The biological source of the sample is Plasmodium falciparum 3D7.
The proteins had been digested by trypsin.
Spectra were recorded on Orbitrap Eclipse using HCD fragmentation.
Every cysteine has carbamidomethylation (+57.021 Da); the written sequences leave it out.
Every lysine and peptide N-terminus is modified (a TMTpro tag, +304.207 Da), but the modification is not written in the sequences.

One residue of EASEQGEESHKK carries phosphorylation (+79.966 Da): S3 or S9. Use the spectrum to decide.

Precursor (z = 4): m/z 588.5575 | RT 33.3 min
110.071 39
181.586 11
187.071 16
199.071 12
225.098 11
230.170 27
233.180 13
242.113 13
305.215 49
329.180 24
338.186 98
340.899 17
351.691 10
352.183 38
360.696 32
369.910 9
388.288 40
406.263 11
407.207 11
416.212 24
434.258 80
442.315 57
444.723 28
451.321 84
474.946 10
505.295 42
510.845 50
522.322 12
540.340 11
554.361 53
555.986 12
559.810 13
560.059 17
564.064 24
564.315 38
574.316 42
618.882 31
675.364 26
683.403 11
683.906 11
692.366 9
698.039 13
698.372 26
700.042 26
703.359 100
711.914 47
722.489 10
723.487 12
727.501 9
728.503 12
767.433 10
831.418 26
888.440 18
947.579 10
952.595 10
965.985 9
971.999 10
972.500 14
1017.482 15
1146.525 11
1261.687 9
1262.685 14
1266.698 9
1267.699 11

EAS(+79.97)EQGEESHKK, modified at S3. Ion(s) y4++ at 554.361, y5++ at 618.882 and y7++ at 711.914: match for S3, no match for S9.

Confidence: 99%
Peaks accounted for:
- 110.071: immonium H
- 187.071: GE internal
- 225.098: SH internal
- 305.215: tag ion
- 340.899: y3+++
- 369.910: y4+++
- 406.263: a1
- 434.258: b1
- 442.315: y2++
- 451.321: y1
- 474.946: y7+++
- 505.295: b2
- 510.845: y3++
- 554.361: y4++
- 564.064: prec-H3PO4++++
- 564.315: prec-H3PO4++++ isotope
- 574.316: b3-H3PO4
- 618.882: y5++
- 683.403: y6++
- 683.906: y6++ isotope
- 703.359: b4-H3PO4
- 711.914: y7++
- 767.433: y8-NH3++
- 831.418: b5-H3PO4
- 888.440: b6-H3PO4
- 1017.482: b7-H3PO4
- 1146.525: b8-H3PO4